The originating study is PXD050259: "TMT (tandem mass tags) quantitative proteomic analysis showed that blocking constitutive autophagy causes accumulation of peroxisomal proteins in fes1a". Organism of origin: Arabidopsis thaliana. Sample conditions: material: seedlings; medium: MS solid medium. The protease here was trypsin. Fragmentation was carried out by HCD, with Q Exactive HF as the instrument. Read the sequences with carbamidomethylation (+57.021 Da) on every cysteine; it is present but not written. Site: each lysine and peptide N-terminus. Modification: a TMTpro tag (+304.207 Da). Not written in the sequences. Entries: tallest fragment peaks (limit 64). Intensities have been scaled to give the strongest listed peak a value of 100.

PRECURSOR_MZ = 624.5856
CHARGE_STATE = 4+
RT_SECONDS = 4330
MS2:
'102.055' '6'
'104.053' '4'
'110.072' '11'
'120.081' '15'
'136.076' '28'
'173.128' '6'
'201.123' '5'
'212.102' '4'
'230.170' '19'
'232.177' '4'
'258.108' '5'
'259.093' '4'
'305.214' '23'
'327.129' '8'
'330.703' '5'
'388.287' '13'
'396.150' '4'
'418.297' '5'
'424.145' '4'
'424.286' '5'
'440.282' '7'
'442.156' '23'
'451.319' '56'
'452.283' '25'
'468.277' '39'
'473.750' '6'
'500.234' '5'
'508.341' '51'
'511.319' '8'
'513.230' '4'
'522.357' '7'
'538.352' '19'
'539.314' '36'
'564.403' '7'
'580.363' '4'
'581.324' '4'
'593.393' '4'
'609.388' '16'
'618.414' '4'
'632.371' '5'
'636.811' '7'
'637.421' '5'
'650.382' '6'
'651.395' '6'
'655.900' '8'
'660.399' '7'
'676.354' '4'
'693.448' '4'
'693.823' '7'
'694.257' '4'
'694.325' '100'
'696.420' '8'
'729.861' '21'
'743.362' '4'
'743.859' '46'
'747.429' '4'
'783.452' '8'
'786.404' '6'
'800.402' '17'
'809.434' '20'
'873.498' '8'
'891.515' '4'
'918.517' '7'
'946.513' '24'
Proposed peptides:
#1 FLEDHPGGDDVLLSSTGK [high]
Elemental formula: C98[13C]14H177N23[15N]4O36
Cleavages seen: 12 of 17
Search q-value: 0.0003
Explained peaks: y1 at 451.319; y2 at 508.341; y3 at 609.388; y4 at 696.420; y5 at 783.452; b1 at 452.283; b4 at 809.434; b5^2 at 473.750; b9^2 at 636.811; b10^2 at 694.325; b11^2 at 743.859; b12^2 at 800.402; a1 at 424.286; int LS-CO at 173.128; int LS at 201.123; int PGG at 212.102; int PGGD at 327.129; int PGGDD at 442.156; immonium E at 102.055; immonium H at 110.072; immonium F at 120.081; intact tag at 305.214